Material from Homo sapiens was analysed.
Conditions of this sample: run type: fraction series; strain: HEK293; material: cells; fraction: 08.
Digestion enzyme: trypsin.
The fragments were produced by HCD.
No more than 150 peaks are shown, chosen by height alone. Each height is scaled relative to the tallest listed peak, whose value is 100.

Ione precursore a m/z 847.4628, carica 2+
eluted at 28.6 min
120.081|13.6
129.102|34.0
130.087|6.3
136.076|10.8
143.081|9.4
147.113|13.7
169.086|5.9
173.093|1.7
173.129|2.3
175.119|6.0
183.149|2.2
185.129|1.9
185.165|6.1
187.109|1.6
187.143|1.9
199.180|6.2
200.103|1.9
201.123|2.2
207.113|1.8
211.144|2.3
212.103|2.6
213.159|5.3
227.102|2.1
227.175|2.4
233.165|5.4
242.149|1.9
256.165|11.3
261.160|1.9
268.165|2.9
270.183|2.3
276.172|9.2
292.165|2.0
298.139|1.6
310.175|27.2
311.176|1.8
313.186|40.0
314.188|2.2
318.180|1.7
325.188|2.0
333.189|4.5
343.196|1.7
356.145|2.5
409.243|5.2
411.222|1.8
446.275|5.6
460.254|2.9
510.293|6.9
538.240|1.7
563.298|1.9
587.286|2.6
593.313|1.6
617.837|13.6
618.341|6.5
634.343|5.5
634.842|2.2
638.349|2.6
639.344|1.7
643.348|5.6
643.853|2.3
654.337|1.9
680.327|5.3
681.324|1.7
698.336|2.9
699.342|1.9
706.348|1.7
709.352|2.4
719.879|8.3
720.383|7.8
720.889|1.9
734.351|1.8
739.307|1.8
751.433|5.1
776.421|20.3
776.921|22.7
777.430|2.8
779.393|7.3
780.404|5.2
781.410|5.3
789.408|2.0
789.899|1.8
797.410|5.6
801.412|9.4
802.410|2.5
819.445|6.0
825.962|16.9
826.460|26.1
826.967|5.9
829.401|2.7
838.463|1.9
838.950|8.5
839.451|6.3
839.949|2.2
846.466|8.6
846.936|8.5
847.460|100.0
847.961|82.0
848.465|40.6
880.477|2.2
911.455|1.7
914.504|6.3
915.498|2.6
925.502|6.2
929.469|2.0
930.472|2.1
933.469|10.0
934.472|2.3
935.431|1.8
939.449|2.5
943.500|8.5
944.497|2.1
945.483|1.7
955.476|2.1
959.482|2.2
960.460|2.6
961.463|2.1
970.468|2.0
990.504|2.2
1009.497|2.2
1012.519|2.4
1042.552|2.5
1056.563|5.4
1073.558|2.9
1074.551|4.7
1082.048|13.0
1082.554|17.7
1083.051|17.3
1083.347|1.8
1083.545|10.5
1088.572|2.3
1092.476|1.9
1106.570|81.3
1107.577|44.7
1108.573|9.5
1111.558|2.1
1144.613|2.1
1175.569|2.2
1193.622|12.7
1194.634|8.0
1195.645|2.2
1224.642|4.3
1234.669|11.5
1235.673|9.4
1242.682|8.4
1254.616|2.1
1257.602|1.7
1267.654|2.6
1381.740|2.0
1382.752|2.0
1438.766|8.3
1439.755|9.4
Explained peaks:
y1 +K	147.113
y2 +Y	310.175
y3 +V	409.243
y4 +T	510.293
y5 +Q	638.349
y6 +I	751.433
y7 +E	880.477
y9 +PE	1106.570
y10 +K	1234.669
y10^2+	617.837
y11 +F	1381.740
y12 +G	1438.766
y12^2+	719.879
y13^2+ +I	776.421
b1 +[Carbamyl]-V	143.081
b2 +I	256.165
b3 +G	313.186
b4 +F	460.254
b9	1056.563
b11^2+ +QT	643.348
y1-H2O	129.102
y1-NH3	130.087
y2-H2O	292.165
b11-H2O^2+	634.343
prec-H2O^2+	838.463
prec-NH3^2+	838.950
prec^2+	847.460
int. TV-CO	173.129
int. TV	201.123
int. PE	227.102
int. IQ	242.149
int. FK	276.172
int. IGF	318.180
int. IQT-H2O	325.188
int. GFK	333.189
int. IQT	343.196
int. PEE	356.145
int. IGFK	446.275
int. PEEIQT	698.336
Imm-F	120.081
Imm-Y	136.076
y2 13C	311.176
b3 13C	314.188
y10^2+ 13C	618.341
b11-H2O^2+ 13C	634.842
b11^2+ 13C	643.853
int. PEEIQT 13C	699.342
y12^2+ 13C	720.383
y12^2+ 13C2	720.889
y13^2+ 13C	776.921
y13^2+ 13C2	777.430
prec-NH3^2+ 13C	839.451
prec-NH3^2+ 13C2	839.949
prec^2+ 13C	847.961
prec^2+ 13C2	848.465
y9 13C	1107.577
y9 13C2	1108.573
y10 13C	1235.673
y11 13C	1382.752
Rank 1: [Carbamyl]-VIGFKPEEIQTVYK - secure, 99%
Monoisotopic mass: 1692.9087 Da
Precursor error: +1.4 ppm
Share of listed intensity explained: 65%
Cleavages seen: 12 of 13
Protein match: Unconventional myosin-Id (MYO1D, O94832)
Position in protein: 256-269
Measured neutral mass: 1692.911 Da
Order taken from the database: P6-E7